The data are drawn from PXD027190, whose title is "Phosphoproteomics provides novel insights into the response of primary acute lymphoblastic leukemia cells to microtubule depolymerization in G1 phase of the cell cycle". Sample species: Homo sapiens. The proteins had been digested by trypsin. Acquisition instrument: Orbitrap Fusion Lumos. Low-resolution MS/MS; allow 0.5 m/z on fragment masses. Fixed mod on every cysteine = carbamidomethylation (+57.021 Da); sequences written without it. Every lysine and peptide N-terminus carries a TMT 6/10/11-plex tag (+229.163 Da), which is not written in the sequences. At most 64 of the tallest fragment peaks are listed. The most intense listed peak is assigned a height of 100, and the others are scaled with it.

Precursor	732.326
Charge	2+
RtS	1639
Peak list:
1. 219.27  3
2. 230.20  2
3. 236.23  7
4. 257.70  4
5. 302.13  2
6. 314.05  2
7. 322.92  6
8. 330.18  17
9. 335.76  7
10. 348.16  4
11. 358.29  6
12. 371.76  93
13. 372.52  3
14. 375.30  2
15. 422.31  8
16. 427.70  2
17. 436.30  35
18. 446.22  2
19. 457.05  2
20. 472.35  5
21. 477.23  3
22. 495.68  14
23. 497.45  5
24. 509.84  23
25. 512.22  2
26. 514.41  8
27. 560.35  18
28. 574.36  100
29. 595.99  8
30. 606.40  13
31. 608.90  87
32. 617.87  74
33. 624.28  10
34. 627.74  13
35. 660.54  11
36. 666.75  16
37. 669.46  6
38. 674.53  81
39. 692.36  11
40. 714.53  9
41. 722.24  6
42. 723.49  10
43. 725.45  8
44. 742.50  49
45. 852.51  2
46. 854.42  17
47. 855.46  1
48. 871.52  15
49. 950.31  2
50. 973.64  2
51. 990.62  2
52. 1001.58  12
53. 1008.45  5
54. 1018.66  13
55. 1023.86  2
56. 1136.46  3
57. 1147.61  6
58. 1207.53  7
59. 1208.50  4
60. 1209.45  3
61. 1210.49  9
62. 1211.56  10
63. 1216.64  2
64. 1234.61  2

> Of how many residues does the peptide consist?
A total of 9 residues.

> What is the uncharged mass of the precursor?
(m/z − 1.00728) × 2 = 1462.637 Da.

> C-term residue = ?
The residue is methionine (M).

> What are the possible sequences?
1. QRIDEFES[Phospho]M [confident, 99%]

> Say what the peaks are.
b7(2+) 574.36, b4(2+) 371.76, b8-98(2+) 608.90, b4 742.50, b5(2+) 436.30, b6(2+) 509.84, a1 330.18, b5-17 854.42, b5 871.52, b3 627.74, b6 1018.66, b6-17 1001.58, prec-18(2+) 723.49, y5-98 624.28, a4 714.53, b4-17 725.45, b2 514.41, b7 1147.61, y5 722.24, b1 358.29, y8-98 1008.45, b2-17 497.45, y3-98 348.16, y2-98 219.27, y7-98 852.51, y7 950.31, a6 990.62, b8-98 1216.64, y3 446.22, b5-17+i 855.46

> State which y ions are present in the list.
y3, y5 and y7.

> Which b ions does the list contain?
b1, b2, b3, b4, b5, b6 and b7.